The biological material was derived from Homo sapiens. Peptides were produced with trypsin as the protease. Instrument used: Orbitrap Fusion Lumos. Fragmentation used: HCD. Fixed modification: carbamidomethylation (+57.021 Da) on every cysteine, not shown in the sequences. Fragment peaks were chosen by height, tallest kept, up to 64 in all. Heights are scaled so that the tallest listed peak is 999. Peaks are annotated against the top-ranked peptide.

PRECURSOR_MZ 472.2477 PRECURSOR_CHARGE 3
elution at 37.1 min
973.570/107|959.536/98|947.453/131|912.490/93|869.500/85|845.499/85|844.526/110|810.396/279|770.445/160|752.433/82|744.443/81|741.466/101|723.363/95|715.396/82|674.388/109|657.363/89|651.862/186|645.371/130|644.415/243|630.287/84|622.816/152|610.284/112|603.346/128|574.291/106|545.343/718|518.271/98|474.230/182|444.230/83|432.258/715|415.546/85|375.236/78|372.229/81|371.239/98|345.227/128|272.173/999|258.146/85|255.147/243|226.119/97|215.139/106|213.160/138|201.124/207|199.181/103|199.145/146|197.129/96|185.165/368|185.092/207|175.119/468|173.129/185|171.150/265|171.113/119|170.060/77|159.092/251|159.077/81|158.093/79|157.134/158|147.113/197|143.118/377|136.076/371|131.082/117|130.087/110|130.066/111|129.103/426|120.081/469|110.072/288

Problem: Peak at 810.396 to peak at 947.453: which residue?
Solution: A gap of 137.057 fits histidine (H), residue mass 137.059.

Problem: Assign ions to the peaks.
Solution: [(110.07, "imm. H"), (120.08, "imm. F"), (143.12, "a2"), (158.09, "y1-NH3"), (171.11, "b2"), (175.12, "y1"), (415.55, "y10^3"), (474.23, "y7^2"), (574.29, "y9^2"), (610.28, "y4"), (622.82, "y10^2"), (723.36, "y5"), (810.40, "y6"), (947.45, "y7")]

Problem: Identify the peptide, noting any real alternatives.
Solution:
1. AVPSLHSLCQFR (confidence 99%)